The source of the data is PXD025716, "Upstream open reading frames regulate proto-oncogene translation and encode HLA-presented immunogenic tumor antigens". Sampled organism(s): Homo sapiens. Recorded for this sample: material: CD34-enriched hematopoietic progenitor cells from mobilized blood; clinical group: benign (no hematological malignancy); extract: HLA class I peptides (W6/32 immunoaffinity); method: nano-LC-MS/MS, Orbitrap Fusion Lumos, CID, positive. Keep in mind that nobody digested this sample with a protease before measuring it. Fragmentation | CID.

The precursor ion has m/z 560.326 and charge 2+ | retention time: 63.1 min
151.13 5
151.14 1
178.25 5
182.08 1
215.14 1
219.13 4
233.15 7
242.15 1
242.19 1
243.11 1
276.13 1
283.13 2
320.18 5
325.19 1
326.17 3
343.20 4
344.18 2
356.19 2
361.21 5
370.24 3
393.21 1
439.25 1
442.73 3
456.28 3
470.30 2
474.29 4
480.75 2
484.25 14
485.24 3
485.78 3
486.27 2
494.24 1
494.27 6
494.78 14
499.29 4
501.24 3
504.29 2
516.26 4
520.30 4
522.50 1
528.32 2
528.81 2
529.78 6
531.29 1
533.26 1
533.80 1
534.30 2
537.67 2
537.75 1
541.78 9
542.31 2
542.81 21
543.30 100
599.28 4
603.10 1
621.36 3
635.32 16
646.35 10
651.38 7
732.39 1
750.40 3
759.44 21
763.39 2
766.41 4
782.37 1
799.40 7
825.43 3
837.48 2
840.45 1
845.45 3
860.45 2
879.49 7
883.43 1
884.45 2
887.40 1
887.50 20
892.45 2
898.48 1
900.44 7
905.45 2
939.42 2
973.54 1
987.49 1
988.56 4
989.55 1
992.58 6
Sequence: KLQEFLQTL
Match probability: 0.99
Competing matches: n/a
Modified residues: none
Protein: Fanconi anemia group I protein (FANCI, Q9NVI1)
Protein positions: 16-24
Organism: Homo sapiens
Order taken from the database: K1-L2
Ions assigned:
m/z 233.15: y2
m/z 361.21: y3
m/z 474.29: y4
m/z 621.36: y5
m/z 750.40: y6
m/z 242.19: b2
m/z 370.24: b3
m/z 499.29: b4
m/z 646.35: b5
m/z 759.44: b6
m/z 887.50: b7
m/z 494.78: b8^2
m/z 215.14: y2-H2O
m/z 343.20: y3-H2O
m/z 344.18: y3-NH3
m/z 456.28: y4-H2O
m/z 732.39: y6-H2O
m/z 860.45: y7-H2O
m/z 973.54: y8-H2O
m/z 485.78: b8-H2O^2
m/z 486.27: b8-NH3^2
Looks chimeric with: KLLDIRSYL, 2+, precursor 560.84. Ions: b4 470.30, y5 651.38, y6 766.41, y7 879.49, y8 992.58